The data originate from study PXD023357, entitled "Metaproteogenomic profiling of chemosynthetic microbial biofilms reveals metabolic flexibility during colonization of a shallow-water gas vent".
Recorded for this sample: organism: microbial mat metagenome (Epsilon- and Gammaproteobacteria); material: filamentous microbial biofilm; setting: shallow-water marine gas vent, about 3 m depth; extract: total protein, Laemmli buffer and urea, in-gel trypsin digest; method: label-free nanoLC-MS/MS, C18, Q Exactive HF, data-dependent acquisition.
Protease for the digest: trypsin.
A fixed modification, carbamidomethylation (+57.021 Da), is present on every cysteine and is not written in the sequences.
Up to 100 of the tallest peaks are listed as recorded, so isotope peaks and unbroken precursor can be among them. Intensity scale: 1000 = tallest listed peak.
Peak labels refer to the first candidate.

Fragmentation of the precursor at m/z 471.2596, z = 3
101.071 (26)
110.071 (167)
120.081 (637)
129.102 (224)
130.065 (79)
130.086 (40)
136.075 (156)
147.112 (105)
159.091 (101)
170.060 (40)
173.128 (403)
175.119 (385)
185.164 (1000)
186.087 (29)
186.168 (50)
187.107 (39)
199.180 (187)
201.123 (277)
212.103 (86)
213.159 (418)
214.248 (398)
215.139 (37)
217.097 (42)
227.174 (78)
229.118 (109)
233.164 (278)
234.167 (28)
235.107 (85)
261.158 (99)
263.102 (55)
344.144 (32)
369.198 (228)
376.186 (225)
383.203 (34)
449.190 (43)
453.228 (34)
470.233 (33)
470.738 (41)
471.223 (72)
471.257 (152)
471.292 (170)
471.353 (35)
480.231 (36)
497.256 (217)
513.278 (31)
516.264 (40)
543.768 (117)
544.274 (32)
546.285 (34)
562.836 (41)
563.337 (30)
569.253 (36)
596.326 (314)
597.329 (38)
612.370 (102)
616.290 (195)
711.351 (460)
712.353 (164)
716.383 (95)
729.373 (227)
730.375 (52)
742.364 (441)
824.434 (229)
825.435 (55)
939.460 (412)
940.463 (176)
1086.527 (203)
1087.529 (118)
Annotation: 101.071 imm. Q | 110.071 imm. H | 120.081 imm. F | 175.119 y1 | 185.164 a2 | 186.087 QG internal | 186.168 a2 isotope | 201.123 DI-CO internal | 213.159 b2 | 229.118 DI internal | 233.164 IF-CO internal | 234.167 IF-CO internal isotope | 235.107 FD-CO internal | 261.158 IF internal | 263.102 FD internal | 344.144 DID internal | 369.198 y3 | 376.186 IFD internal | 471.257 p+++ | 480.231 y4-NH3 | 497.256 y4 | 543.768 y9++ | 544.274 y9++ isotope | 596.326 y5 | 597.329 y5 isotope | 711.351 y6 | 712.353 y6 isotope | 824.434 y7 | 825.435 y7 isotope | 939.460 y8 | 940.463 y8 isotope | 1086.527 y9 | 1087.529 y9 isotope
Leading candidate: LVIFDIDVQGHR - confident, 99%
Molecular formula: C64H102N18O18; Intensity explained: 64%; Bonds covered: 9 of 11; Precursor neutral mass: 1410.757 Da